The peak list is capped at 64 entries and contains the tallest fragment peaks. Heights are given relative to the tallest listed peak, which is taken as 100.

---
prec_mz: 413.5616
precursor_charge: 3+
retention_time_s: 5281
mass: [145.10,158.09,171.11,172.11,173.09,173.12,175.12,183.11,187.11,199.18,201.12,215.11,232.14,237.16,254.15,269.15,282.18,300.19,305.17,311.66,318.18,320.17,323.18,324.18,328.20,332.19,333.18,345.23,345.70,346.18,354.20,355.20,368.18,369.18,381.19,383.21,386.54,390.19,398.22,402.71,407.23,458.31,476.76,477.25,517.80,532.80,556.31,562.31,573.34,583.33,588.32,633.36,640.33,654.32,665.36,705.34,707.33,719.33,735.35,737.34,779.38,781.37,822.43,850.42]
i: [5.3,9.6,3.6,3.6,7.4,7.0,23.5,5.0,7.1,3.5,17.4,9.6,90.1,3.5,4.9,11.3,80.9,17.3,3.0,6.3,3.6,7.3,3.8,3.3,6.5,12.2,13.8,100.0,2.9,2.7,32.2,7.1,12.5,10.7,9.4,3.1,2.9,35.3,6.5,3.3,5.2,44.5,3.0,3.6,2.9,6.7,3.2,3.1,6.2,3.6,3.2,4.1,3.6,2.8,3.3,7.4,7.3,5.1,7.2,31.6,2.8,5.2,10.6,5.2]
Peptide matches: {"ATLSVLGDILGR, carrying an aluminium ion in place of three protons (+23.958 Da) at an undetermined site": "90%"}
Marked peaks:
145.10 a2
158.09 y1-NH3
171.11 LG internal
173.09 b2
173.12 y3 2+
175.12 y1
183.11 LS-H2O internal
187.11 SV internal
201.12 LS internal
215.11 y2-NH3
232.14 y2
282.18 LSV-H2O internal
300.19 LSV internal
328.20 y3-NH3
345.23 y3
355.20 b4-H2O
458.31 y4
477.25 y9 2+
654.32 y6
781.37 b8

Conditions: Organism of origin: Dicentrarchus labrax. The sample: material: blood serum. The protease here was trypsin. Acquisition instrument: Orbitrap Exploris 480.